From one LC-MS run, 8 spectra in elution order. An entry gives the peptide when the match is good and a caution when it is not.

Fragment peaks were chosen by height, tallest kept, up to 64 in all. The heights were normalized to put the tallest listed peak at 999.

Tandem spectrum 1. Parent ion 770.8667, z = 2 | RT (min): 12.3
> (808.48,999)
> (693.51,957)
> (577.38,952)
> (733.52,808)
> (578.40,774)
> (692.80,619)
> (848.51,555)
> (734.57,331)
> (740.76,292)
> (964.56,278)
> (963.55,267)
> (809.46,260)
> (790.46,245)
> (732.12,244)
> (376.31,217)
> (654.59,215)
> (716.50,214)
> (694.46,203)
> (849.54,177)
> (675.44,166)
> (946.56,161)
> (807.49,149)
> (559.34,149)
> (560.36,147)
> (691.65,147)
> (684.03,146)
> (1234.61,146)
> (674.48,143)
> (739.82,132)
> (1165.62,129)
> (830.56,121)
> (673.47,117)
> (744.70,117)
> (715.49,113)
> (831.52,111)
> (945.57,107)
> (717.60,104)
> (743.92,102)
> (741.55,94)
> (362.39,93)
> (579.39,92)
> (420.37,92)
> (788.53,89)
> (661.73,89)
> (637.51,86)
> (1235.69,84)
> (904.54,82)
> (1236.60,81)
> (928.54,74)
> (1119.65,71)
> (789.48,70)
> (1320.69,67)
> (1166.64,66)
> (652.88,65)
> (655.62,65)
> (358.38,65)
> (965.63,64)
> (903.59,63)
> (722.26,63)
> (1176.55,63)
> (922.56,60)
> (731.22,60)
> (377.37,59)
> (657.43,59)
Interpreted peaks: y5-H2O++ (358.38), b1 (362.39), y2-NH3 (376.31), y2-NH3 isotope (377.37), y4-H2O (559.34), y4 (577.38), b4-H2O (675.44), b9++ (684.03), b4 (693.51), b4 isotope (694.46), y5-H2O (715.49), y5-NH3 (716.50), y5-NH3 isotope (717.60), y5 (733.52), y5 isotope (734.57), b5-H2O (790.46), b5 (808.48), b5 isotope (809.46), y6 (848.51), y6 isotope (849.54), b6-H2O (946.56), y7 (963.55), b6 (964.56), b6 isotope (965.63)
Best hit: (itraq8)-GTDDDRPSW(diox)R, good

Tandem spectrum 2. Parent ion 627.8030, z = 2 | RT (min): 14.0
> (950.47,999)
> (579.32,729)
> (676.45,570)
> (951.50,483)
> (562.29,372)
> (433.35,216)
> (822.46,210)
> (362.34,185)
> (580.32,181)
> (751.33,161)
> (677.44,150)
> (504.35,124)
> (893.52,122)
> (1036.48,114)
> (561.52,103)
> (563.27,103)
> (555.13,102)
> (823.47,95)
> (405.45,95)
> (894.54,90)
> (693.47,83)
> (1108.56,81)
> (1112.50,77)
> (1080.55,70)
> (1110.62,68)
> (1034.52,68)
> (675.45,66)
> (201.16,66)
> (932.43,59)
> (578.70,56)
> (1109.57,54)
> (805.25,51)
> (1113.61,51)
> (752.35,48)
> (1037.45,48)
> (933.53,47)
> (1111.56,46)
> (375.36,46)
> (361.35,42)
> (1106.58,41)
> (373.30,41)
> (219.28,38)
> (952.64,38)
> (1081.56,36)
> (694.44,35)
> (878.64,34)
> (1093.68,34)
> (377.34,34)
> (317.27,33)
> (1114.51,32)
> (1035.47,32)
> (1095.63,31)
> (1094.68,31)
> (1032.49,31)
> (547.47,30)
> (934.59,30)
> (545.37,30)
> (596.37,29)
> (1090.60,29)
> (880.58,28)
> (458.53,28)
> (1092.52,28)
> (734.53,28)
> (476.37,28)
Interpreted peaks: y3 (361.35), b1 (362.34), a2 (405.45), b2 (433.35), a3 (476.37), b3 (504.35), b4 (561.52), y4-NH3 (562.29), y4-NH3 isotope (563.27), y4 (579.32), y4 isotope (580.32), b5 (676.45), b5 isotope (677.44), y6 (751.33), y6 isotope (752.35), y7 (822.46), y7 isotope (823.47), y8 (893.52), b6 (894.54), b8 (1080.55), b8 isotope (1081.56)
Best hit: (itraq8)-GAAGDW(diox)GER, good

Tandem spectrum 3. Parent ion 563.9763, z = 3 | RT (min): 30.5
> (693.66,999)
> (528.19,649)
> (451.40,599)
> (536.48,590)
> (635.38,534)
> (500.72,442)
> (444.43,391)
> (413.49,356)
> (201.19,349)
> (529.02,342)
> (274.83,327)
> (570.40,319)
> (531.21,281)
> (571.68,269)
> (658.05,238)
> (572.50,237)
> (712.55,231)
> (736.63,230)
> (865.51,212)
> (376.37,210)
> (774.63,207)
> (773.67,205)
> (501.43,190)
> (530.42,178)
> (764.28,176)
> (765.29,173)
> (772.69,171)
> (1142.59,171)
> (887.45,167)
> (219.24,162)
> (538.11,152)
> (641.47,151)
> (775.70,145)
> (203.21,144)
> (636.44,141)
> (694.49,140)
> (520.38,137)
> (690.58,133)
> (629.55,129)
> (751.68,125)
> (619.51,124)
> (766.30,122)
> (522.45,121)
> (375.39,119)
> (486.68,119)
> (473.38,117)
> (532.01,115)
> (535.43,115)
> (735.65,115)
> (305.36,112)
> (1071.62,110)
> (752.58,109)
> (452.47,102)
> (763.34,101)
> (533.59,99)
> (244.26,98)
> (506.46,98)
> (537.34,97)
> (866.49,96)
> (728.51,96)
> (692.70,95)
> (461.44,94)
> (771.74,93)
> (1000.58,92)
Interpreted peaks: y2++ (274.83), b1 (376.37), b6++ (444.43), y1 (451.40), y1 isotope (452.47), b7++ (500.72), b3 (520.38), y7++ (528.19), y2-H2O (530.42), b8++ (536.48), y3 (619.51), y9++ (629.55), b4 (635.38), b4 isotope (636.44), y10++ (658.05), y4 (690.58), b5 (736.63), b6 (887.45), b7 (1000.58), b8 (1071.62), b9 (1142.59)
Best hit: (itraq8)-AGSDTELAAPK(itraq8) plus a sodium ion in place of a proton (+21.982 Da), site not determined, good

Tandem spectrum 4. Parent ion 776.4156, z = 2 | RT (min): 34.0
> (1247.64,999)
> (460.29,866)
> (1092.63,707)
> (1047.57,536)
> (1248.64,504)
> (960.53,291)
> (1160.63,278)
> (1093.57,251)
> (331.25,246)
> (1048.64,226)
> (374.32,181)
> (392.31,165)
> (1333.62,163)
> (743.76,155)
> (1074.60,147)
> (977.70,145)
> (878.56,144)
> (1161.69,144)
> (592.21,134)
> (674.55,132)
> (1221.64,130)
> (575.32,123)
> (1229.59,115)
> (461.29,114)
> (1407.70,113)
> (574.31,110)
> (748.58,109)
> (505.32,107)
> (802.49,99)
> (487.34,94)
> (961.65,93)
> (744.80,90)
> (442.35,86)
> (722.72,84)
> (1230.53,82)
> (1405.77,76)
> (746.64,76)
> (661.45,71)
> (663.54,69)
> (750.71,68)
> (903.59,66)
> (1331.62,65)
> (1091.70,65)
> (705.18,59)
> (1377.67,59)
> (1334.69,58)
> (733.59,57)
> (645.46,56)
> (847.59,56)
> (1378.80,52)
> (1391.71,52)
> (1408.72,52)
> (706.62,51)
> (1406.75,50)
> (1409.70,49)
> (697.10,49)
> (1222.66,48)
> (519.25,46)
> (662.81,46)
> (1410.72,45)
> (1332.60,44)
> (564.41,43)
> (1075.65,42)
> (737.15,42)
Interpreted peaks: y3 (331.25), b1 (392.31), y4-H2O (442.35), y4 (460.29), y4 isotope (461.29), b2-H2O (487.34), b2 (505.32), a3 (564.41), b3-H2O (574.31), y5 (575.32), y6 (674.55), y7 (802.49), b6 (878.56), y8 (903.59), y9 (960.53), y9 isotope (961.65), b7 (977.70), y10 (1047.57), y10 isotope (1048.64), b8-H2O (1074.60), b8 (1092.63), b8 isotope (1093.57), y11 (1160.63), y11 isotope (1161.69), b9 (1221.64), b9 isotope (1222.66), b11 (1377.67), b11 isotope (1378.80)
Best hit: (itraq8)-SLSGTQVDEGVR, firm

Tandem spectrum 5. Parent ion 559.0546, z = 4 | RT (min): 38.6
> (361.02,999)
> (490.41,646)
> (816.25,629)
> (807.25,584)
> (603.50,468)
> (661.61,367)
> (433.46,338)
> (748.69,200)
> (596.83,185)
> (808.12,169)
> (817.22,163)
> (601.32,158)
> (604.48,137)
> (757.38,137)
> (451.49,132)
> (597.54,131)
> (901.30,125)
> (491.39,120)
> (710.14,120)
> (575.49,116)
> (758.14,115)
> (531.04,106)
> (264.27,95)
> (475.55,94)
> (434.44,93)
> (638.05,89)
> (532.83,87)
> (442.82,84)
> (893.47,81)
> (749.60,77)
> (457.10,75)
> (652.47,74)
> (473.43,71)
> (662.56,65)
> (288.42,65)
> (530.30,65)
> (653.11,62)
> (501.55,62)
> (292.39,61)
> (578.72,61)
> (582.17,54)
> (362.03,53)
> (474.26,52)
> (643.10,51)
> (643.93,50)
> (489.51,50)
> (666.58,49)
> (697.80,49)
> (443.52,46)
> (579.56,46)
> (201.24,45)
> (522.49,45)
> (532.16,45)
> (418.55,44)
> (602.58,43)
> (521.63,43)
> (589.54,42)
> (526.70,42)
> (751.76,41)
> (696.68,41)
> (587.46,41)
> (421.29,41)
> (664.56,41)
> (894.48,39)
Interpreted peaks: y3++ (361.02), b1 or y1-H2O (433.46), y1 (451.49), b2-NH3 (473.43), y5++ (475.55), b2 (490.41), b2 isotope (491.39), a3 (575.49), y2-H2O (589.54), y7++ (596.83), y13+++ (601.32), b3 (603.50), b3 isotope (604.48), b9++ (643.10), y8++ (661.61), y9++ (710.14), b11-H2O++ (748.69), y10++ (751.76), b11++ (757.38), y11-H2O++ (807.25), y11++ (816.25), y13++ (901.30)
Best hit: (itraq8)-QGIET(-h2o)PEDQNDLRK(itraq8), tentative or (itraq8)-QGIE(-h2o)TPEDQNDLRK(itraq8), speculative or (itraq8)-QGIETPED(-h2o)QNDLRK(itraq8), speculative or (itraq8)-QGIETPE(-h2o)DQNDLRK(itraq8), speculative

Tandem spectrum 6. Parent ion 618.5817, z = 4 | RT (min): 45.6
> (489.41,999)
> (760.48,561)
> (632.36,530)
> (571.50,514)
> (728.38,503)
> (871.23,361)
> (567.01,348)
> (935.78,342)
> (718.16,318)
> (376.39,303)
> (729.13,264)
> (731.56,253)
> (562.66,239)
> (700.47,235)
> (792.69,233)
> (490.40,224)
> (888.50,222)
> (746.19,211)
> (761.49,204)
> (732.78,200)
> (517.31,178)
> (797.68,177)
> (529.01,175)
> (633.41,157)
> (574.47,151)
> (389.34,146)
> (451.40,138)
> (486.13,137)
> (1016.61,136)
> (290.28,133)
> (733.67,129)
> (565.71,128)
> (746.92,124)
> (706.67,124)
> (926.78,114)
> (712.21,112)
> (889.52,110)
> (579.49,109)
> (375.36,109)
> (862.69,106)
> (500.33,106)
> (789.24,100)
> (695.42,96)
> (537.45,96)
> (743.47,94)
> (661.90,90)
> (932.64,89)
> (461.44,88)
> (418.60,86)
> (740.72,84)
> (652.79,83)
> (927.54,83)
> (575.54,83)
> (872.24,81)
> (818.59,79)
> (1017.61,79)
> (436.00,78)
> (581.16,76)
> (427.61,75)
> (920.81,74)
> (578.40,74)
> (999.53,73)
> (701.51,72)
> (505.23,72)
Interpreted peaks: y2 (290.28), b1 (376.39), y3 (389.34), y7-H2O++ (436.00), a2 (461.44), b2 (489.41), b2 isotope (490.40), y4 (517.31), a3 (574.47), y11+++ (581.16), y5 (632.36), y5 isotope (633.41), b7++ (728.38), b4 (731.56), y6 (760.48), y6 isotope (761.49), b8++ (792.69), y11++ (871.23), y7 (888.50), y7 isotope (889.52), b10++ (920.81), y12++ (935.78), y8-NH3 (999.53), y8 (1016.61), y8 isotope (1017.61)
Best hit: (itraq8)-ALIEM(diox)EK(itraq8)QQQDQVDR, good

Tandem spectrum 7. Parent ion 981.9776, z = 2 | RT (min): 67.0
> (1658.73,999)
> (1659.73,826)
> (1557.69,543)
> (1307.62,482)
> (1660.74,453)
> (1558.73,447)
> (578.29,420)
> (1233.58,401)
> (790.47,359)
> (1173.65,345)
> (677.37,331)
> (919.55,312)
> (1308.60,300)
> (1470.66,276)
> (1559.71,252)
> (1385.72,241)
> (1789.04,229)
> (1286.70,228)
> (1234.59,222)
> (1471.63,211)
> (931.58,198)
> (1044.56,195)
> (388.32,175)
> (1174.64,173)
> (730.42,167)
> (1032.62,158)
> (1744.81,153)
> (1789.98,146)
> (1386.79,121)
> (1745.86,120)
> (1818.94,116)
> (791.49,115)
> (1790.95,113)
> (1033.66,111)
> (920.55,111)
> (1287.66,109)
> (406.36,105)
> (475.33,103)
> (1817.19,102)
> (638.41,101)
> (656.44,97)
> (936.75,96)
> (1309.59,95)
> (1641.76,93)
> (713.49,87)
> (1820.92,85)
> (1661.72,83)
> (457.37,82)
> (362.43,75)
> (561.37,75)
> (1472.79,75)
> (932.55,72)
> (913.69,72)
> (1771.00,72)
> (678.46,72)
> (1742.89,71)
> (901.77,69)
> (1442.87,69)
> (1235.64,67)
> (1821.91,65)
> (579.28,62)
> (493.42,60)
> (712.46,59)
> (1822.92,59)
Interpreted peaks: b1 (406.36), b2-H2O (475.33), b2 (493.42), y5-NH3 (561.37), y5 (578.29), y5 isotope (579.28), b3-H2O (638.41), b3 (656.44), y6 (677.37), y6 isotope (678.46), b4 (713.49), y7 (790.47), y7 isotope (791.49), y8 (919.55), y8 isotope (920.55), b5 (931.58), b5 isotope (932.55), y9 (1032.62), y9 isotope (1033.66), b6 (1044.56), b7 (1173.65), b7 isotope (1174.64), y10-NH3 (1233.58), y10-NH3 isotope (1234.59), b8 (1286.70), b8 isotope (1287.66), y11 (1307.62), y11 isotope (1308.60), b9 (1385.72), b9 isotope (1386.79), b10 (1442.87), y12 (1470.66), y12 isotope (1471.63), y13 (1557.69), y13 isotope (1558.73), b13-H2O (1771.00), b13 (1789.04), b13 isotope (1789.98)
Best hit: (itraq8)-TSYGW(diox)IEIVGC(cam)ADR, good

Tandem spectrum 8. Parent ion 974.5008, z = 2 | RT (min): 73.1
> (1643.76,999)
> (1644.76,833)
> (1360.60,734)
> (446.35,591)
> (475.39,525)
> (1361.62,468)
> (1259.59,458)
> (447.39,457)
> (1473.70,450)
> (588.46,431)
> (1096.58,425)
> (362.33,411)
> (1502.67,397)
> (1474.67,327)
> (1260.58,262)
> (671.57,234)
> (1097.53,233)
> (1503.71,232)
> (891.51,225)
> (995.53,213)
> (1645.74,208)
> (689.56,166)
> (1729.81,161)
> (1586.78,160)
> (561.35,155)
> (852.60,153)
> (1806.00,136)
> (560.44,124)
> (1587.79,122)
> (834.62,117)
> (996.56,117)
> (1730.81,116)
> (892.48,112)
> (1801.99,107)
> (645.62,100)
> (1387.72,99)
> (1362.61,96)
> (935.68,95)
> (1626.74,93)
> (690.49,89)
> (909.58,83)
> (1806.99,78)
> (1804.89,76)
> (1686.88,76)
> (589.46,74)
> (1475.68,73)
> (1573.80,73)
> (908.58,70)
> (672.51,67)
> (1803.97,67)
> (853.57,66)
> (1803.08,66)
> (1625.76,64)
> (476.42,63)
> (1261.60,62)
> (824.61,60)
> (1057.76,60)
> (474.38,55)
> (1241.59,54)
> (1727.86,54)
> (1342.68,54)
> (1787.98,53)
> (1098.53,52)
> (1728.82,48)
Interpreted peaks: b1 (362.33), y4 (446.35), b2 (475.39), b2 isotope (476.42), a3 (560.44), y5 (561.35), b3 (588.46), b3 isotope (589.46), b4-H2O (671.57), b4-H2O isotope (672.51), b4 (689.56), a5 (824.61), b5-H2O (834.62), b5 (852.60), b5 isotope (853.57), y7-NH3 (891.51), y7-NH3 isotope (892.48), y7 (908.58), b6-H2O (935.68), y8 (995.53), y8 isotope (996.56), y9 (1096.58), y9 isotope (1097.53), y10-H2O (1241.59), y10 (1259.59), y10 isotope (1260.58), y11-H2O (1342.68), y11 (1360.60), y11 isotope (1361.62), b9 (1387.72), y12 (1473.70), y12 isotope (1474.67), b10 (1502.67), b10 isotope (1503.71), b11 (1573.80), y13 (1586.78), y13 isotope (1587.79), b12 (1686.88)
Best hit: (itraq8)-GLLTYTSW(diox)EDALSR, good

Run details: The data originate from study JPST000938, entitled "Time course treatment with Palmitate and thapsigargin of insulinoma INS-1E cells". Sample source (organism): Rattus rattus. Conditions of this sample: material: INS-1E insulinoma cells; strain: INS-1E. Cleaved with trypsin. Acquisition: CID on LTQ Orbitrap Velos. The fragment scans are low resolution (about ±0.5 m/z).